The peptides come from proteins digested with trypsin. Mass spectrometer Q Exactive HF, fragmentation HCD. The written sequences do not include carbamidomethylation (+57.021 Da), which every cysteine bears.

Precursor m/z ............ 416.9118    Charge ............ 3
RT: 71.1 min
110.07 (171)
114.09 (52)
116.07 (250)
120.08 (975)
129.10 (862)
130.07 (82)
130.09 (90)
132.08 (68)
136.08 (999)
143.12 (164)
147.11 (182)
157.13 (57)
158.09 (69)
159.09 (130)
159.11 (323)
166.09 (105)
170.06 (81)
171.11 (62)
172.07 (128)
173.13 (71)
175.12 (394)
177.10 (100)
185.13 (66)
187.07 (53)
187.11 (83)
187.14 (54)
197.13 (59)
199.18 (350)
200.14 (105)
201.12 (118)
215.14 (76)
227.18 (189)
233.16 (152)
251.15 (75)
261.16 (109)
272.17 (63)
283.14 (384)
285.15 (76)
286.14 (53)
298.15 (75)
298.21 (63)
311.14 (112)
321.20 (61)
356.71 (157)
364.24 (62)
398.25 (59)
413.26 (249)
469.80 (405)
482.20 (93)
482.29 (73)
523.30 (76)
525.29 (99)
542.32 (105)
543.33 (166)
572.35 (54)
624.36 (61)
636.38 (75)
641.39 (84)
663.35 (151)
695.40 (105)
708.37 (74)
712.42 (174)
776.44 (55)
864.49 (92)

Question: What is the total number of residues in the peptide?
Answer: A total of 11 residues.

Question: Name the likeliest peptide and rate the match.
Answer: YFLIAVGGRPR 99%

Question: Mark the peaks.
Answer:
* 120.08 = imm. F
* 136.08 = imm. Y
* 143.12 = internal AV-CO
* 157.13 = internal IA-CO
* 158.09 = y1-NH3
* 171.11 = internal AV
* 175.12 = y1
* 185.13 = internal IA
* 199.18 = internal LI-CO
* 227.18 = internal LI
* 233.16 = internal FL-CO
* 261.16 = internal FL
* 272.17 = y2
* 283.14 = a2
* 285.15 = internal AVGG
* 298.21 = internal LIA
* 311.14 = b2
* 321.20 = y6++
* 356.71 = y7++
* 413.26 = y8++
* 469.80 = y9++
* 525.29 = y5-NH3
* 542.32 = y5
* 543.33 = y10++
* 624.36 = y6-NH3
* 641.39 = y6
* 695.40 = y7-NH3
* 712.42 = y7

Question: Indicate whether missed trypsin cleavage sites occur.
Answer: Count: 0.